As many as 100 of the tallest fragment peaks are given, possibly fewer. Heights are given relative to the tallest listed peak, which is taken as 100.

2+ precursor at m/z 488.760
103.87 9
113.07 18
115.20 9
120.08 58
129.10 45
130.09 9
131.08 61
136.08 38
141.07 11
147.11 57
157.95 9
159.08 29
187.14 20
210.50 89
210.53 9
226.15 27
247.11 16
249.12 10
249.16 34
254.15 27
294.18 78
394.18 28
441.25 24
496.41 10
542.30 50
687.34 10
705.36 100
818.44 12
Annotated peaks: y1 +K 147.11; y2 +F 294.18; y3 +F 441.25; y4 +T 542.30; y5 +Y 705.36; y6 +I 818.44; b2 +GT 159.08; y1-H2O 129.10; y1-NH3 130.09; b2-H2O 141.07; b3-H2O 254.15; a2 131.08; internal-TF 249.12; immonium F 120.08; immonium Y 136.08
Candidate peptides:
  GTIYTFFK, 99%
Modified residues: none
Calculated monoisotopic mass: 975.5066 Da
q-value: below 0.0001

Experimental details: Sample origin: Bacillus subtilis subsp. subtilis str. 168. Experimental condition: strain: 168. Proteolytic enzyme: trypsin. Measured on Q Exactive.